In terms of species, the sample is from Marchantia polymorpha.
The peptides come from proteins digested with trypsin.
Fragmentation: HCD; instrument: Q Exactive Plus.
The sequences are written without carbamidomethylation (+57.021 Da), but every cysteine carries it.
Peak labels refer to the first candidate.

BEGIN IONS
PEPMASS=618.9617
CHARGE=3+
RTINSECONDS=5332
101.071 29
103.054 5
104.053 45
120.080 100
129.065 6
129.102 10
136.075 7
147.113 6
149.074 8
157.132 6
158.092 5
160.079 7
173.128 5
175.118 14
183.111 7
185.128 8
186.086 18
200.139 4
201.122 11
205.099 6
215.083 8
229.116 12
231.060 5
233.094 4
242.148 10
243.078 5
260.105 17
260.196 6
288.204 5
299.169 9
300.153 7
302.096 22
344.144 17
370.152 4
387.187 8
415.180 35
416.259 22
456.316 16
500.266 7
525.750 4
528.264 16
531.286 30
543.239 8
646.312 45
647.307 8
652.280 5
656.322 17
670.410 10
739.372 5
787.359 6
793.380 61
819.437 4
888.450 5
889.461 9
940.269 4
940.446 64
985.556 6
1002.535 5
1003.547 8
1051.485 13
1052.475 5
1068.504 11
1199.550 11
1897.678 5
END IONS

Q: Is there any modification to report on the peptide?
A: None to report.

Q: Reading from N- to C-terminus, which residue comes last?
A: R (arginine).

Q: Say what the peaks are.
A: 101.07: Q immonium, 104.05: M immonium, 120.08: F immonium, 157.13: internal-AL-CO, 158.09: y1-NH3, 175.12: y1, 185.13: internal-AL, 201.12: a2, 229.12: b2, 231.06: internal-DD, 242.15: internal-LQ, 260.11: internal-QM, 288.20: y2, 300.15: internal-DAL, 302.10: internal-DDA, 344.14: b3, 387.19: a4, 415.18: b4, 416.26: y3, 500.27: a5, 525.75: y8-H2O²⁺, 528.26: b5, 531.29: y4, 646.31: y5, 656.32: b6, 787.36: b7, 793.38: y6, 940.45: y7, 1051.49: y8-NH3, 1068.50: y8, 1199.55: y9

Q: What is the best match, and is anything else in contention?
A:
1) IDDALQMQFFDDQLR, 0.99

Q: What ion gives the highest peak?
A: The ion F immonium accounts for m/z 120.080: the immonium ion of phenylalanine.